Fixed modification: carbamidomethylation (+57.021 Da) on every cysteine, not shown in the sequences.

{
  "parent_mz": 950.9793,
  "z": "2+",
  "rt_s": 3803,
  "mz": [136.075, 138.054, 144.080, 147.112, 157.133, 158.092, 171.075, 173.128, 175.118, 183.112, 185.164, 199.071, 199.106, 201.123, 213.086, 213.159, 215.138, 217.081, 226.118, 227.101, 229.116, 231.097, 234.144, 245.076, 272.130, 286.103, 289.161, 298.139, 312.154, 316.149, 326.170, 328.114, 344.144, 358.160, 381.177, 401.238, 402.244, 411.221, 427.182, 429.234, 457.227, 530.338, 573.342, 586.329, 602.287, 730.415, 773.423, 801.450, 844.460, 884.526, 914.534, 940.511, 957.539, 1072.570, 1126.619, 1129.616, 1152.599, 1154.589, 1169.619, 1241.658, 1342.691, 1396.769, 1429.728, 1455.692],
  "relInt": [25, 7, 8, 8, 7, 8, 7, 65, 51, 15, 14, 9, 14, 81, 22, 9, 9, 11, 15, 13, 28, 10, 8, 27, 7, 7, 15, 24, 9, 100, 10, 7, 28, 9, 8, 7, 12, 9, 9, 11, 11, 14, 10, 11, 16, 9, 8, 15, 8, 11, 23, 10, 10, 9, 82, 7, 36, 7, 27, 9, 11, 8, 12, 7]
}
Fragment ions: none made
Likeliest peptide: not identified
Measured neutral mass: 1899.944 Da

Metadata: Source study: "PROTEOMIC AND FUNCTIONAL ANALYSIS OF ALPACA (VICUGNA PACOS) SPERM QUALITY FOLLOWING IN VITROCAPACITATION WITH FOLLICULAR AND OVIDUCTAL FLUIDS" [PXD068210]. The biological source of the sample is Vicugna pacos. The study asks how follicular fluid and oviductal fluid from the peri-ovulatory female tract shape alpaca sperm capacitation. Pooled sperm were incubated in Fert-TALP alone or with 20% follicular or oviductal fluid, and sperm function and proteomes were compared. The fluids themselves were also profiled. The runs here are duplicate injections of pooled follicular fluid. Recorded for this sample: material: follicular fluid; time: preovulatory (7-9 mm follicles). Digested with trypsin. Fragmentation was carried out by HCD, with Q Exactive as the instrument.